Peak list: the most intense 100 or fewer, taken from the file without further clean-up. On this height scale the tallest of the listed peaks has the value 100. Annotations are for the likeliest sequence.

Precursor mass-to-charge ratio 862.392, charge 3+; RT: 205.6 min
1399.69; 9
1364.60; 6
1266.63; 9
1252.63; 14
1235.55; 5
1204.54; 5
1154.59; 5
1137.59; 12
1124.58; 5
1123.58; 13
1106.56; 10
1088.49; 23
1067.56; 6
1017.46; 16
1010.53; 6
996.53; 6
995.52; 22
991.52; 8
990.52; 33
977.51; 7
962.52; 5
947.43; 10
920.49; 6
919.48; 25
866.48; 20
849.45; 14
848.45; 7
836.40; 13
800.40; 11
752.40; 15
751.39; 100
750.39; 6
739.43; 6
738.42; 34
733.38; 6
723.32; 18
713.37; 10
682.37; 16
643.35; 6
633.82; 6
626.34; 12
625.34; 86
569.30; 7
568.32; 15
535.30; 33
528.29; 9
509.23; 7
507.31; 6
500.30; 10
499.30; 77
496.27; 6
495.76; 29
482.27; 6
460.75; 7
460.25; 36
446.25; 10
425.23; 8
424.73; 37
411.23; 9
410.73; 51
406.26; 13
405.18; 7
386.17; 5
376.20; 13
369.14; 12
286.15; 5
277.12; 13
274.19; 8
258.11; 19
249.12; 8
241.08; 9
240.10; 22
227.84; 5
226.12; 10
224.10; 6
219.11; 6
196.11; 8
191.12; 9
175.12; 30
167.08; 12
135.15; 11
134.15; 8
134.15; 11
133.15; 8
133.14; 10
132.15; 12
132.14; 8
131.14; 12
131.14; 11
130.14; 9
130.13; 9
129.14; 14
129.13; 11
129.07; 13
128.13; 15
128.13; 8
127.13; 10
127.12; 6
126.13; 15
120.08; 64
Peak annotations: 120.08 imm(F), 126.13 reporter ion, 127.12 reporter ion, 127.13 reporter ion, 128.13 reporter ion, 128.13 reporter ion, 129.13 reporter ion, 129.14 reporter ion, 130.13 reporter ion, 130.14 reporter ion, 131.14 reporter ion, 131.14 reporter ion, 132.14 reporter ion, 132.15 reporter ion, 133.14 reporter ion, 133.15 reporter ion, 134.15 reporter ion, 134.15 reporter ion, 135.15 reporter ion, 175.12 y1, 191.12 int AF-28, 219.11 int AF, 226.12 int PQ, 240.10 int EQ-18, 249.12 int EF-28, 258.11 int EQ, 274.19 y2, 277.12 int EF, 386.17 int QEQ, 405.18 int FEQ, 406.26 b1, 482.27 y4-17, 499.30 y4, 500.30 y4 M+1, 507.31 a2, 535.30 b2, 568.32 y5-98, 625.34 y6-98, 626.34 y6-98 M+1, 682.37 b3, 723.32 y6, 738.42 y7-98, 739.43 y7-98 M+1, 751.39 b4-98, 752.40 b4-98 M+1, 836.40 y7, 848.45 b5-98, 866.48 y8-98, 919.48 b6-98, 920.49 b6-98 M+1, 947.43 y8-17, 990.52 b7-98, 991.52 b7-98 M+1, 995.52 y9-98, 996.53 y9-98 M+1, 1017.46 b6, 1088.49 b7, 1123.58 y10-98, 1124.58 y10-98 M+1, 1137.59 b8-98, 1204.54 y10-17, 1252.63 y11-98, 1266.63 b9-98, 1364.60 b9, 1399.69 y12-98
Proposed sequence: (tmtpro)-TEFS(ph)PAAFEQEQLGS(ph)PQVR [firm, 99%]
PTMs: a TMTpro tag on the N-terminus, phosphorylation on S4 and phosphorylation on S15 | Chemical formula: C101[13C]7H168N26[15N]2O41P2 | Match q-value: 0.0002 | Precursor neutral mass: 2584.154 Da

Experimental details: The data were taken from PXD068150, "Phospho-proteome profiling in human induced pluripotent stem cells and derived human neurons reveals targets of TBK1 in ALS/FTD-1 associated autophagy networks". Species of origin: Homo sapiens. Conditions of this sample: method: TMTpro 18-plex, Orbitrap HCD MS2. Digest: trypsin. Precursor fragmentation: HCD.